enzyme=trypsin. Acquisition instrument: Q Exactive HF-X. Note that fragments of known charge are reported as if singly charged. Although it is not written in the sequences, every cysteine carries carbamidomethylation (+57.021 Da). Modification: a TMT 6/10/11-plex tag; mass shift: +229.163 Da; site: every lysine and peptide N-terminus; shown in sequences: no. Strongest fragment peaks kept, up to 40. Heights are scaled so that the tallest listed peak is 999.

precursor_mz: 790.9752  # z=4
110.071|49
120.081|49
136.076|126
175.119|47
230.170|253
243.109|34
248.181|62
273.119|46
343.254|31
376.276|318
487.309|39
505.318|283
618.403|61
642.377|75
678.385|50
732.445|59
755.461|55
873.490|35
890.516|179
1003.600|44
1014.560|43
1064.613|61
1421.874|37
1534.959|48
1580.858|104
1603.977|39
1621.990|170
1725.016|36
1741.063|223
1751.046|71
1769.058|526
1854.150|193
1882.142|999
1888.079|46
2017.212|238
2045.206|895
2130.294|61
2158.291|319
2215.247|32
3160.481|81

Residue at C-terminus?
K (lysine).

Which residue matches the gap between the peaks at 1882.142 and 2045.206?
The distance between the peaks is 163.064, which fits the residue mass of tyrosine (Y), 163.063.

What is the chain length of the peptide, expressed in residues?
19 residues long.

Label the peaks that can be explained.
- 120.081: Imm-F
- 136.076: Imm-Y
- 230.170: intact tag
- 273.119: internal-TGN
- 376.276: y1
- 487.309: y2-H2O
- 505.318: y2
- 618.403: y3
- 732.445: y4
- 873.490: y6-NH3
- 890.516: y6
- 1003.600: y7
- 1064.613: b5
- 1421.874: b6
- 1534.959: b7
- 1603.977: b8-H2O
- 1621.990: b8
- 1741.063: a9
- 1751.046: b9-H2O
- 1769.058: b9
- 1854.150: a10
- 1882.142: b10
- 2017.212: a11
- 2045.206: b11
- 2130.294: a12
- 2158.291: b12

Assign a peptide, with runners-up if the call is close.
TKNFDKLSFLYLITGNLEK
Conf.: secure, 99%
Close rivals: none close

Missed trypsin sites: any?
Cleavage was missed after K2 and K6, for a total of 2.